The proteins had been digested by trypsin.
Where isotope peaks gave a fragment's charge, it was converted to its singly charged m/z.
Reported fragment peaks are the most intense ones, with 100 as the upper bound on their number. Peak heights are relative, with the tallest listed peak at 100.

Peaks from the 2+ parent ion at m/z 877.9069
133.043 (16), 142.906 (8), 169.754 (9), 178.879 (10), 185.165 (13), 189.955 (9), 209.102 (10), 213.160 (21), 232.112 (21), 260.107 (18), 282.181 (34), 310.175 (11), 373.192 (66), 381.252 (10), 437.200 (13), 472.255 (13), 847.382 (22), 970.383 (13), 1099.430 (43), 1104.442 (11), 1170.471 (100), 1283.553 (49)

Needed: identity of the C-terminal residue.
Lysine, i.e. K.

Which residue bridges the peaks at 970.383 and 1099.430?
Gap of 129.047 observed, consistent with residue mass 129.043 for glutamate (E).

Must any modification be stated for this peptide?
Yes (carbamidomethylation on C3 and carbamidomethylation on C9).

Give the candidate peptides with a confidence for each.
VLC[Carbamidomethyl]VLAENC[Carbamidomethyl]DEAAYK, almost certain, 99%

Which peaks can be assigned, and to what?
C(cam) immonium at 133.043 | a2+ at 185.165 | b2+ at 213.160 | C[Carbamidomethyl]V-CO internal at 232.112 | C[Carbamidomethyl]V internal at 260.107 | y2+ at 310.175 | b3+ at 373.192 | b4+ at 472.255 | y8+ at 970.383 | y9+ at 1099.430 | y10+ at 1170.471 | y11+ at 1283.553

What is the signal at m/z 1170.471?
The peak at m/z 1170.471 is the ion y10+, which here means the last 10 residues (AENCDEAAYK), charge 1+.